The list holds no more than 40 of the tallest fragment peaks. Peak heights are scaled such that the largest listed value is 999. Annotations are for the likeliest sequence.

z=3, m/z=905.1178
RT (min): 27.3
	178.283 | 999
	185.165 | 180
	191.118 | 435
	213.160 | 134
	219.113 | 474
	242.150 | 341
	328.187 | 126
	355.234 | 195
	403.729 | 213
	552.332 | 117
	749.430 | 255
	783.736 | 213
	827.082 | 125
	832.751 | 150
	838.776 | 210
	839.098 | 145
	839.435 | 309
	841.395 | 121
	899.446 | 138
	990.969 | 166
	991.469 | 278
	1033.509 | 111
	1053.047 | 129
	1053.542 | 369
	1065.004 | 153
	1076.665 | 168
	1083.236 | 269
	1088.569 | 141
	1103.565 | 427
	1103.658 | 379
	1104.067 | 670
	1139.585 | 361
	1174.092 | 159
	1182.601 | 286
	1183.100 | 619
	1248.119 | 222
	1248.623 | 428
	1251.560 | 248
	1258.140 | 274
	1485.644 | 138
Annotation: a(2) (191.118); b(2) (219.113); precursor-NH3+++ (899.446); y(19)++ (1053.047); y(20)++ (1103.565); y(20)++ M+1 (1104.067); y(22)-NH3++ (1174.092); y(22)++ (1182.601); y(22)++ M+1 (1183.100); y(23)++ (1248.119); y(23)++ M+1 (1248.623)
Top hit: AFMSATGTTLTHGLTNSDLLEYEIK (60%)
Precursor neutral mass: 2712.332 Da

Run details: In terms of species, the sample is from Bacillus subtilis subsp. subtilis str. 168. Sample conditions: strain: 168; material: cells, soluble proteome; treatment: in-cell crosslinking with DSSO; extract: crosslinked peptides enriched by cation exchange and size exclusion chromatography. Digested with trypsin. Acquisition instrument: Orbitrap Fusion Lumos.